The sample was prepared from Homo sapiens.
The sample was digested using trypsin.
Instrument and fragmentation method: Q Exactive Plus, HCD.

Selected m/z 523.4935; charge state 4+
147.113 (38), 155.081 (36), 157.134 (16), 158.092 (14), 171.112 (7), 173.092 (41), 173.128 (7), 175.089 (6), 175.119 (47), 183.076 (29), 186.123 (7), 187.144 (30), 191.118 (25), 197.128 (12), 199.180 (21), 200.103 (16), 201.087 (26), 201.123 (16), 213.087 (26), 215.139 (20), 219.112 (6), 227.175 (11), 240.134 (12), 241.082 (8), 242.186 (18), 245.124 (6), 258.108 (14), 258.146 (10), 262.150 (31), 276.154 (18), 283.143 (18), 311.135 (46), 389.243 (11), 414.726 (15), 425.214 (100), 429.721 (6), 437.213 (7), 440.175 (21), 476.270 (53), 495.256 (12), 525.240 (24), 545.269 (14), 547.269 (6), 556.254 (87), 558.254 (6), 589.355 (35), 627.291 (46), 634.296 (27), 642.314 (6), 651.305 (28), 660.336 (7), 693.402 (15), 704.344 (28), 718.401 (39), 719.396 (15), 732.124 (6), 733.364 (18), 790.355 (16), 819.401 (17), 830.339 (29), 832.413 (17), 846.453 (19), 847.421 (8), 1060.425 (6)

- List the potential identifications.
  IKEEMSKDQPDYAMYSR (prob. 0.99)

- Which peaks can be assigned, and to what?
  158.092 y1-NH3, 175.119 y1, 242.186 b2, 245.124 y2-NH3, 262.150 y2, 425.214 y3, 545.269 b9++, 556.254 y4, 627.291 y5, 651.305 b11++, 790.355 y6

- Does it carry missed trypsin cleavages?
  The missed-cleavage count is 2, with no cut after K2 and K7.